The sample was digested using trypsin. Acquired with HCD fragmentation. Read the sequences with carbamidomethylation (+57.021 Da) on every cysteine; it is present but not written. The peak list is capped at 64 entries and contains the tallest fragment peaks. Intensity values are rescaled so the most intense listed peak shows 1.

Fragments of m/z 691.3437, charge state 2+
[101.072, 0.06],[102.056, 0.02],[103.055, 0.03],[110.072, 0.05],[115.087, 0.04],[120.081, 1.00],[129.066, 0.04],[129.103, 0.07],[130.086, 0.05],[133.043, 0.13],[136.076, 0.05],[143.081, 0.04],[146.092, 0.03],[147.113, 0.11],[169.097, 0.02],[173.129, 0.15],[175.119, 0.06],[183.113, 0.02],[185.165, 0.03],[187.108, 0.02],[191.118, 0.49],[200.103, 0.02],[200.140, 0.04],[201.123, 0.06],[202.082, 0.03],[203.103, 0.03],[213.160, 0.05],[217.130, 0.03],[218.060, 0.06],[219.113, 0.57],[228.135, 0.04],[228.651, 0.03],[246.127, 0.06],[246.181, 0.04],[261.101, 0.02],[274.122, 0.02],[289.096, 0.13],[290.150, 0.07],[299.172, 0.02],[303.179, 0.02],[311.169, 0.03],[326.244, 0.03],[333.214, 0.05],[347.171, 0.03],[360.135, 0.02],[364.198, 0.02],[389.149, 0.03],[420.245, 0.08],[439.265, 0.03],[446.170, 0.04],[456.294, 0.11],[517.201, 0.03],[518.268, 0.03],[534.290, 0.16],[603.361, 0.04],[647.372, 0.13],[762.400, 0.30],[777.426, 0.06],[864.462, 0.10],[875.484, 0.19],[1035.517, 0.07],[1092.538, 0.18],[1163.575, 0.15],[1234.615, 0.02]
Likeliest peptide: FAAGCLDINSSVK (prob. 99%)
Mods: only the fixed ones
Formula: C59H96N16O20S
Mass error: +1.5 ppm
Backbone bonds with an ion: 12 of 12
Stretches of unproven order: none
Identified fragments:
147.113 → y1
246.181 → y2
333.214 → y3
420.245 → y4
534.290 → y5
647.372 → y6
762.400 → y7
875.484 → y8
1035.517 → y9
1092.538 → y10
1163.575 → y11
1234.615 → y12
219.113 → b2
290.150 → b3
347.171 → b4
129.103 → y1-H2O
130.086 → y1-NH3
191.118 → a2
101.072 → internal AG-CO
115.087 → internal AA-CO
129.066 → internal AG
143.081 → internal AA
169.097 → internal SV-H2O
187.108 → internal SV
200.103 → internal AAG
200.140 → internal IN-CO
202.082 → internal NS
218.060 → internal GC
228.135 → internal IN
246.127 → internal CL-CO
274.122 → internal CL
289.096 → internal AGC
360.135 → internal AAGC
389.149 → internal CLD
446.170 → internal GCLD
120.081 → immonium F
133.043 → immonium C(cam)